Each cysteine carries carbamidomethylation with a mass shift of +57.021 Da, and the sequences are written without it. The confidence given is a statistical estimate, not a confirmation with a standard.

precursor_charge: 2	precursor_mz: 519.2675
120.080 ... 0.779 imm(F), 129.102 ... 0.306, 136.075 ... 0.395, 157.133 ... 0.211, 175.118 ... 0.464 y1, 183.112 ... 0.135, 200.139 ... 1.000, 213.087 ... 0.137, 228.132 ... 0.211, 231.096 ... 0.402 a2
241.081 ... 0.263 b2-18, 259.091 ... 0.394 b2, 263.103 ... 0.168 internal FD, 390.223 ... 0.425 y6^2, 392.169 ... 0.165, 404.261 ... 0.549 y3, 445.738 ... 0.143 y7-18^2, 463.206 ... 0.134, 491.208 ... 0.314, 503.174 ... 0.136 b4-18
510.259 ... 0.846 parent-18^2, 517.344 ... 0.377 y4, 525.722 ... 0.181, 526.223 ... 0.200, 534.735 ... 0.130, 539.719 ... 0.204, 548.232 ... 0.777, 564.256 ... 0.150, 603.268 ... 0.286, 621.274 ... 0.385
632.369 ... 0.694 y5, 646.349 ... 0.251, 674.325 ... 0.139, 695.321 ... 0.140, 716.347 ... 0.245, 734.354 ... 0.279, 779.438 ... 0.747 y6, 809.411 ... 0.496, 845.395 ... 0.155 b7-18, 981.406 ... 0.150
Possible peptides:
* EEFDITKR (confident, 99%)
PTMs: none
Chemical formula: C45H72N12O16
Theoretical neutral mass: 1036.5189 Da
Share of listed intensity explained: 48%
Backbone bonds with an ion: 5 of 7
Protein: T-complex protein 1 subunit alpha (cct-1, P41988)
Taxon: Caenorhabditis elegans
Order not shown by the fragments: T6-K7

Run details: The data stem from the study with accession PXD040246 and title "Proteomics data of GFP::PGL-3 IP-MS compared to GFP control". Species sampled: Caenorhabditis elegans. Sample details: material: embryos; treatment: heat stress (26 °C); extract: GFP-Trap immunoprecipitation. The sample was digested using trypsin. Data were collected with HCD fragmentation on Orbitrap Exploris 480.